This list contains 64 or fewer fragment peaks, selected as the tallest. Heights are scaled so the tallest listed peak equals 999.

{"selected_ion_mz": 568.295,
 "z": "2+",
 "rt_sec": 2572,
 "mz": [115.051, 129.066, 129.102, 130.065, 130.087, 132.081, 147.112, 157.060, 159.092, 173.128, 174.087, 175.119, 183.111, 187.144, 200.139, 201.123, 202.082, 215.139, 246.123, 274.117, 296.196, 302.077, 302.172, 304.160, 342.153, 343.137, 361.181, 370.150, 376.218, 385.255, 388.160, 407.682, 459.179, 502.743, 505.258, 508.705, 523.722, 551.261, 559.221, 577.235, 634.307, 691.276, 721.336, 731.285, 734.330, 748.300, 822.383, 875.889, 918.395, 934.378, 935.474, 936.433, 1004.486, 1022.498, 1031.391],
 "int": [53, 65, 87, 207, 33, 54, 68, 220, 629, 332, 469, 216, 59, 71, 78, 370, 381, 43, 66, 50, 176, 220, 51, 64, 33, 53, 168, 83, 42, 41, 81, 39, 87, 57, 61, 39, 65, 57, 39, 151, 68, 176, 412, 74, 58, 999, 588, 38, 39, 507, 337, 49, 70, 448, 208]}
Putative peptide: ISLTSEETQK
Confidence: 0.99
Could also be: none
Theoretical neutral mass: 1134.5768 Da
Explained intensity: 35%
Bond coverage: 8 of 9
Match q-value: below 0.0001
Protein match: 2-keto-4-pentenoate hydratase (BSQ49_06885, A0A3S6QPL7)
Species: Liquorilactobacillus hordei
Neutral mass: 1134.575 Da
Explained peaks: 822.383 -> y7 | 1022.498 -> y9 | 721.336 -> y6 | 201.123 -> b2 | 935.474 -> y8 | 173.128 -> a2 | 296.196 -> b3-H2O | 129.102 -> y1-H2O | 1004.486 -> y9-H2O | 634.307 -> y5 | 147.112 -> y1 | 505.258 -> y4 | 183.111 -> b2-H2O | 502.743 -> y9-H2O^2 | 302.172 -> internal-SLT | 376.218 -> y3 | 130.087 -> y1-NH3

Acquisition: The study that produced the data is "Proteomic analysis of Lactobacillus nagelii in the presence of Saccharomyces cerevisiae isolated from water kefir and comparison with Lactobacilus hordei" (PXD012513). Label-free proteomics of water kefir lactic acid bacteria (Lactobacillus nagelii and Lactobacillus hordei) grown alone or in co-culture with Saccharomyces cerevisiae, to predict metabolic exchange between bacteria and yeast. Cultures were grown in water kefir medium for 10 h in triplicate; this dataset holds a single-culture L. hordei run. Conditions of this sample: organism: Liquorilactobacillus hordei; strain: TMW 1.1822; material: whole culture cells; treatment: none (single culture); time: 10 hour; medium: water kefir medium. Enzymatic digestion was performed using trypsin. Which instrument and fragmentation? Q Exactive HF and HCD.